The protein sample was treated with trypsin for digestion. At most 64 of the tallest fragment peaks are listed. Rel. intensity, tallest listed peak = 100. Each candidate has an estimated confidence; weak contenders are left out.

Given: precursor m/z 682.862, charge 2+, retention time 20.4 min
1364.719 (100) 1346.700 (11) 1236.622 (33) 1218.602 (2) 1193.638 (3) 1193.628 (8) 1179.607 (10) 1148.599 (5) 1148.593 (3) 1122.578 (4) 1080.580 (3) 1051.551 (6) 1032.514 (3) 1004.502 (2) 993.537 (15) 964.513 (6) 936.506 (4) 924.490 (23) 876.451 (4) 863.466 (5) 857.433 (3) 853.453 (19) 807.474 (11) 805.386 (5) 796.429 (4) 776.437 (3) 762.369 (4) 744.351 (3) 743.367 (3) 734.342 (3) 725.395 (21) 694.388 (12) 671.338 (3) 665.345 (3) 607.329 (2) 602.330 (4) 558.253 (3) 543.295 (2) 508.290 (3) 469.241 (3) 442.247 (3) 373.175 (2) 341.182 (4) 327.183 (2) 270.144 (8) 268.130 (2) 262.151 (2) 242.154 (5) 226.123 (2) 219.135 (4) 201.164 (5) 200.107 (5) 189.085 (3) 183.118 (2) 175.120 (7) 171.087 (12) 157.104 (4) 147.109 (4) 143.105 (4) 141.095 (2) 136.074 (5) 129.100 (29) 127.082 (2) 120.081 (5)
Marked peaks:
175.120 → y1 +R
262.151 → y2 +S
508.290 → y4 +FV
694.388 → y6 +SV
807.474 → y7 +I
936.506 → y8 +E
993.537 → y9 +G
1122.578 → y10 +E
1179.607 → y11 +G
1236.622 → y12 +G
558.253 → b6
671.338 → b7 +I
857.433 → b9 +SV
1004.502 → b10 +F
1218.602 → y12-H2O
1364.719 → prec
120.081 → imm F
Candidate: KGGEGEISVFVSR - 99%
Mods: none
Chemical formula: C59H97N17O20
Calculated monoisotopic mass: 1363.7096 Da
Share of listed intensity explained: 45%
Cleavages seen: 11 of 12
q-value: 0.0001
Measured neutral mass: 1363.709 Da
Apparently also in the isolation window: DTPSTSGMQLTVK/2 at m/z 682.84, with y7 776.437, y8 863.466, y9 964.513, y10 1051.551, y11 1148.599